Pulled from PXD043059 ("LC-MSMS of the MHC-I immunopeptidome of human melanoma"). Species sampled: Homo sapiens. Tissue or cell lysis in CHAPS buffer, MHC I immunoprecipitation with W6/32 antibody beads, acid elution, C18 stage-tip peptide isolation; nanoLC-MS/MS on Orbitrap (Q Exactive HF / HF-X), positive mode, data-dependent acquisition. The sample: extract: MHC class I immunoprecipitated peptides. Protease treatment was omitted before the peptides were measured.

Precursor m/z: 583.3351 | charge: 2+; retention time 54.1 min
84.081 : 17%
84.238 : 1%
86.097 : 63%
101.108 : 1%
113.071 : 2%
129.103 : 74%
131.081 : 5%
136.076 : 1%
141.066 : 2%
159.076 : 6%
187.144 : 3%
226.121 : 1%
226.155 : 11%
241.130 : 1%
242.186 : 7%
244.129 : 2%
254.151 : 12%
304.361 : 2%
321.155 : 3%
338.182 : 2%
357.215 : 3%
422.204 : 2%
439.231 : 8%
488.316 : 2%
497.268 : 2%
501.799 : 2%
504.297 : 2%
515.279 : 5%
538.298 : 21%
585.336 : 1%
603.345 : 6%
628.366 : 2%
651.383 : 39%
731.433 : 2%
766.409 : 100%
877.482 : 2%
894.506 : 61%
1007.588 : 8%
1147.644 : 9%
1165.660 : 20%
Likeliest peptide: GTIKDIVTRY
Certainty: 99%
Not ruled out: nothing close
PTMs: none
Backbone bonds with an ion: 7 of 9
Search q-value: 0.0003
Species: Homo sapiens
Labelled peaks:
84.081 : 17% imm K-NH3
84.238 : 1% unassigned
86.097 : 63% imm L/I
101.108 : 1% imm K
113.071 : 2% unassigned
129.103 : 74% unassigned
131.081 : 5% a2
136.076 : 1% imm Y
141.066 : 2% b2-H2O
159.076 : 6% b2
187.144 : 3% unassigned
226.121 : 1% unassigned
226.155 : 11% unassigned
241.130 : 1% unassigned
242.186 : 7% int IK
244.129 : 2% int KD
254.151 : 12% b3-H2O
304.361 : 2% unassigned
321.155 : 3% y2-NH3
338.182 : 2% y2
357.215 : 3% int IKD
422.204 : 2% y3-NH3
439.231 : 8% y3
488.316 : 2% unassigned
497.268 : 2% b5-H2O
501.799 : 2% unassigned
504.297 : 2% y8(2+)
515.279 : 5% b5
538.298 : 21% y4
585.336 : 1% unassigned
603.345 : 6% unassigned
628.366 : 2% b6
651.383 : 39% y5
731.433 : 2% unassigned
766.409 : 100% y6
877.482 : 2% y7-NH3
894.506 : 61% y7
1007.588 : 8% y8
1147.644 : 9% unassigned
1165.660 : 20% precursor